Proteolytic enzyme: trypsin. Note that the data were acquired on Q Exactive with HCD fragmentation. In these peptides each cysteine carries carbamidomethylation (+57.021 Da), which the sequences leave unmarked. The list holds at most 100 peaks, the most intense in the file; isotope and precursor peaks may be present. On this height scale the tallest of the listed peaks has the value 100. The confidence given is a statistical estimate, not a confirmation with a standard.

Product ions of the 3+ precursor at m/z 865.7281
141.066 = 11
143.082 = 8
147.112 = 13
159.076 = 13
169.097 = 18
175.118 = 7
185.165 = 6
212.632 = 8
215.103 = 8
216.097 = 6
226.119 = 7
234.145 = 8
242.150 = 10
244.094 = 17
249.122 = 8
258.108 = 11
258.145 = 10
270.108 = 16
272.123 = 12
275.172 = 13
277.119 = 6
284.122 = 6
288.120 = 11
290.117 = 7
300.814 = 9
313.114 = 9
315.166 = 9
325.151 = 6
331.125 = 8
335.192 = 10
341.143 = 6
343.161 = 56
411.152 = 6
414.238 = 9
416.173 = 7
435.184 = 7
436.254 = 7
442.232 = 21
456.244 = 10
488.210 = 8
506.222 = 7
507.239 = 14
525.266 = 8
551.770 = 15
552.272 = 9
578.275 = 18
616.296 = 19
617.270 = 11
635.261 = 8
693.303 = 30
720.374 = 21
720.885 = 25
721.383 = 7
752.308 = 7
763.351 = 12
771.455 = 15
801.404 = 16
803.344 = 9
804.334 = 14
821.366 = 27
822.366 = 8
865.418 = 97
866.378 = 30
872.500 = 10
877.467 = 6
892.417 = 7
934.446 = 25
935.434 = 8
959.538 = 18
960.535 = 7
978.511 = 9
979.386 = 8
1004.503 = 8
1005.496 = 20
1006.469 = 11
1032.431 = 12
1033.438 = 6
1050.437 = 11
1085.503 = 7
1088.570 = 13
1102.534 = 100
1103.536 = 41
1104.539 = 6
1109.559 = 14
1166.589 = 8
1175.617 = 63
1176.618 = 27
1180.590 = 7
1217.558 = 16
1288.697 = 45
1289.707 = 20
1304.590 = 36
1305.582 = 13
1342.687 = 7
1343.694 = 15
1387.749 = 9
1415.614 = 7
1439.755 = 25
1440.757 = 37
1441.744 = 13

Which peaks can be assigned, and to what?
147.112 y1 +K, 234.145 y2 +S, 335.192 y3 +T, 507.239 y5 +GD, 578.275 y6 +A, 693.303 y7 +D, 821.366 y8 +Q, 934.446 y9 +L, 1005.496 y10 +A, 1102.534 y11 +P, 551.770 y11++, 1217.558 y12 +D, 1304.590 y13 +S, 159.076 b2 +GT, 288.120 b3 +E, 435.184 b4 +F, 506.222 b5 +A, 635.261 b6 +E, 979.386 b10, 1050.437 b11 +A, 803.344 y8-H2O, 804.334 y8-NH3, 1085.503 y11-NH3, 1415.614 y14-NH3, 141.066 b2-H2O, 270.108 b3-H2O, 488.210 b5-H2O, 1032.431 b11-H2O, 244.094 internal DAG, 258.108 internal ADA, 284.122 internal DPA, 313.114 internal QSD-H2O, 331.125 internal QSD, 525.266 internal PALQD, 552.272 y11++ isotope, 822.366 y8 isotope, 1033.438 b11-H2O isotope, 1103.536 y11 isotope, 1104.539 y11 2nd isotope

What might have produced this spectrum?
1) GTEFAESADAALQSDPALQDAGDTSK [firm, 99%]

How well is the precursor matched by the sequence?
That is an error of +0.2 ppm, since the calculated m/z is 865.7279.

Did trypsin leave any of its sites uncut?
No missed cleavages.